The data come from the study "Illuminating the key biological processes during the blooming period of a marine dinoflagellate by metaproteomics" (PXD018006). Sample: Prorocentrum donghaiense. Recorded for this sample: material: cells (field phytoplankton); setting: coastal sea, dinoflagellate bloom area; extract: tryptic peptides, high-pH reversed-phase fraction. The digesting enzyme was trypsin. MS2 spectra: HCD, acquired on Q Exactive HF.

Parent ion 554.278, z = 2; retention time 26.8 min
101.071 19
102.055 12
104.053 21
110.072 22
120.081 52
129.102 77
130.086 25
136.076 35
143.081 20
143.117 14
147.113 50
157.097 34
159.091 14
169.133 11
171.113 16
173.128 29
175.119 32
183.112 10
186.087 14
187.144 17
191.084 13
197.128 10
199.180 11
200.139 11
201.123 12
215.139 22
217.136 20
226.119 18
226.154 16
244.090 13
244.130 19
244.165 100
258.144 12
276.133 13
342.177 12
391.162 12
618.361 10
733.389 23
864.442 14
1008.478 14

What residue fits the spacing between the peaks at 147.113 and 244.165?
The residue matching the gap of 97.052 is proline (P), residue mass 97.053.

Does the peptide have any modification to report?
The answer is no.

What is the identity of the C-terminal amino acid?
Lysine (K).

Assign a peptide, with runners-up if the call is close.
VGSMDGAFVPK
ID confidence: 0.99

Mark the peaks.
104.05: Imm-M, 120.08: Imm-F, 129.10: a2, 130.09: y1-NH3, 147.11: y1, 157.10: b2, 169.13: int VP-CO, 197.13: int VP, 226.12: b3-H2O, 226.15: y2-H2O, 244.09: int DGA, 244.13: b3, 244.17: y2, 276.13: int GAF, 391.16: int DGAF, 618.36: y6, 733.39: y7, 1008.48: y10

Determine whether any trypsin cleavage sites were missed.
No, none.